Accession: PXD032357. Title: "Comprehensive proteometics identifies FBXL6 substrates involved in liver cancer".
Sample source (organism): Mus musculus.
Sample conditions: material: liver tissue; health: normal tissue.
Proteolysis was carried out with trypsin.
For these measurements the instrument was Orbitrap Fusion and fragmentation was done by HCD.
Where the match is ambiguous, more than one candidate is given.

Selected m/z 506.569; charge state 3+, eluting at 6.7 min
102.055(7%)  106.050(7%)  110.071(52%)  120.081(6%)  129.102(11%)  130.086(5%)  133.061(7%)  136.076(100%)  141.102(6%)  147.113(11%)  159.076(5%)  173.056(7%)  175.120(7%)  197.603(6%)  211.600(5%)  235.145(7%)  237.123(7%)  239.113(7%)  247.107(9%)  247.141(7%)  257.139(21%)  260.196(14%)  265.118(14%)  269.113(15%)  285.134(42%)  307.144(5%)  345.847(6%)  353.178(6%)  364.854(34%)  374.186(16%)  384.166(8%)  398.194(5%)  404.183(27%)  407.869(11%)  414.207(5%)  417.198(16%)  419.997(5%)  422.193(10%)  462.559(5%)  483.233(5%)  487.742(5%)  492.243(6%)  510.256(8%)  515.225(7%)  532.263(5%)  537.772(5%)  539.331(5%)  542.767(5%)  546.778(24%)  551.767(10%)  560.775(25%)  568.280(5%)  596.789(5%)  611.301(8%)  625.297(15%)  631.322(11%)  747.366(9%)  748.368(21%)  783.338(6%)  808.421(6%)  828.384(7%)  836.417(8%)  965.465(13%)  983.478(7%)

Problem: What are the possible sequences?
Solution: HFHAK[GG]FTHEYS
Confidence: secure, 99%

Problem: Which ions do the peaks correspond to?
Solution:
* 102.055 = imm. E
* 106.050 = y1
* 110.071 = imm. H
* 120.081 = imm. F
* 136.076 = imm. Y
* 211.600 = b3++
* 239.113 = int TH
* 257.139 = a2
* 269.113 = y2
* 285.134 = b2
* 404.183 = b3-H2O
* 422.193 = b3
* 492.243 = b7++
* 515.225 = int FTHE
* 551.767 = b8-H2O++
* 560.775 = b8++
* 625.297 = b9++
* 965.465 = b7-H2O
* 983.478 = b7

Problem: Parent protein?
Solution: Alanine aminotransferase 1 (Gpt, Q8QZR5), residues 486 to 496.

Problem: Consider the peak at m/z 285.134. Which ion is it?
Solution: Peak m/z 285.134 -> b2: the first 2 residues (HF), charge 1+.

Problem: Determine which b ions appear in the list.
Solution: b2, b3, b7, b8 and b9.